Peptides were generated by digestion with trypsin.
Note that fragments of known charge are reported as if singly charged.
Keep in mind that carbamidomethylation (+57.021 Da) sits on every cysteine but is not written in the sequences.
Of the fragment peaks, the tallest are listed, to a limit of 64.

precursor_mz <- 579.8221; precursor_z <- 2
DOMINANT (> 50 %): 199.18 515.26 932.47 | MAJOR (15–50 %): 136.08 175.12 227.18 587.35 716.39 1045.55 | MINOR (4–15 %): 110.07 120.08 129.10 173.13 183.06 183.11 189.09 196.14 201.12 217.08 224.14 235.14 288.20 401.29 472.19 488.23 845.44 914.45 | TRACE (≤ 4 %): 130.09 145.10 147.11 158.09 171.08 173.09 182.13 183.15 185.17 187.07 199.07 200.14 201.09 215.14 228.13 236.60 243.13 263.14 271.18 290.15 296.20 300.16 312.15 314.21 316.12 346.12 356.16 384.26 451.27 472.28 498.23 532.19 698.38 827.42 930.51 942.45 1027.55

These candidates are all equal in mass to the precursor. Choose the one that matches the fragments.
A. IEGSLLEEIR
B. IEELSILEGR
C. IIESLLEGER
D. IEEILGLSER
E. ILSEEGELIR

ILSEEGELIR, labeled E. Totals of matched b and y ions: 5 for A, 4 for B, 5 for C, 3 for D and 10 for E.

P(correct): 99%
Peaks accounted for: y1-NH3 (158.09), LS-CO internal (173.13), y1 (175.12), LS-H2O internal (183.11), EG internal (187.07), SE-CO internal (189.09), SE-H2O internal (199.07), a2 (199.18), LS internal (201.12), EL-CO internal (215.14), SE internal (217.08), b2 (227.18), EL internal (243.13), y2-NH3 (271.18), y2 (288.20), b3-H2O (296.20), GEL internal (300.16), b3 (314.21), EEG internal (316.12), SEE internal (346.12), y3-NH3 (384.26), y3 (401.29), y5 (587.35), y6-H2O (698.38), y6 (716.39), y7-H2O (827.42), y7 (845.44), y8-H2O (914.45), y8 (932.47), y9-H2O (1027.55), y9 (1045.55)